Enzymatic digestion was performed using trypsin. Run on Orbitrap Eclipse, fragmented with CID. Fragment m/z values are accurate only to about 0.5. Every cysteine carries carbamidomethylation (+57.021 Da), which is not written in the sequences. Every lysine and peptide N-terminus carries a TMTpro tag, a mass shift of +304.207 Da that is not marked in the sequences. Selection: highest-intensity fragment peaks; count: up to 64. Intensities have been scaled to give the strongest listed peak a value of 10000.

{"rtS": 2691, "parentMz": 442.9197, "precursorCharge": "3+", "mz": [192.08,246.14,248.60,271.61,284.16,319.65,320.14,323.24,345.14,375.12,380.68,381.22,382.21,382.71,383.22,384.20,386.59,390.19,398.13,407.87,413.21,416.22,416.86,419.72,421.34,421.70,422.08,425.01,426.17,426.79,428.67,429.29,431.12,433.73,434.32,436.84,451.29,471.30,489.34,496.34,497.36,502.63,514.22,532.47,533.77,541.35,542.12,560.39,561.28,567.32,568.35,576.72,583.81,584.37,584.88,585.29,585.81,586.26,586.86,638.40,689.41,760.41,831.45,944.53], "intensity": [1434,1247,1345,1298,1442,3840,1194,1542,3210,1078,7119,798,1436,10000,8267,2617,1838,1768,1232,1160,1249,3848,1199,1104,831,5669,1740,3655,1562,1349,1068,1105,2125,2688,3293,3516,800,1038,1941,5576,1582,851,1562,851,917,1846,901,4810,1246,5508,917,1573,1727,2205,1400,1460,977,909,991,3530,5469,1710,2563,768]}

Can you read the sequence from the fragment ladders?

The neutral mass calculated from the precursor m/z 442.9197 and charge 3+ is 1325.737 Da.

y-ion ladder, read starting at the C-terminus, from H2O plus a proton (19.018):
y2 246.14: +227.12 = a gap that could be A + R, or L/I + N, or Q + V
y3 383.22: +137.08 = H
y4 496.34: +113.12 = L/I
y5 567.32: +70.98 = A
y6 638.40: +71.08 = A
What remains between the final y ion and the whole peptide (MH+)? 688.34 = a stretch of undetermined residues

Beginning at a proton (1.007), read the b ions from the N-terminus:
b2 489.34: +488.33 = a gap that could be A + L/I, or P + S, after taking off the terminal +304.21
b3 560.39: +71.05 = A
b4 689.41: +129.02 = E
b5 760.41: +71.00 = A
b6 831.45: +71.04 = A
b7 944.53: +113.08 = L/I
Going from the last b ion to the whole peptide (MH+ minus water): 364.20 = a stretch of undetermined residues

Reading, N- to C-terminus: [488.33 Da]AEAALH[227.12 Da] (unresolved stretches are given as masses). Each L may be isoleucine.

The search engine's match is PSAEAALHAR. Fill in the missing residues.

488.33 = [+304.2071]-PS (calculated 488.292)
227.12 = AR (calculated 227.138)
Whole peptide: calculated 1325.738 Da, measured 1325.737.

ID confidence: 99%
Fragment matches: y2+ at 246.14; y5++ at 284.16; y6++ at 319.65; b5++ at 380.68; y3+ at 383.22; b6++ at 416.22; y8++ at 419.72; b2-H2O+ at 471.30; b2+ at 489.34; y4+ at 496.34; y4+ 13C at 497.36; b8-H2O++ or a3+ at 532.47; b8++ at 541.35; b3+ at 560.39; b3+ 13C at 561.28; y5+ at 567.32; y5+ 13C at 568.35; y6+ at 638.40; b4+ at 689.41; b5+ at 760.41; b6+ at 831.45; b7+ at 944.53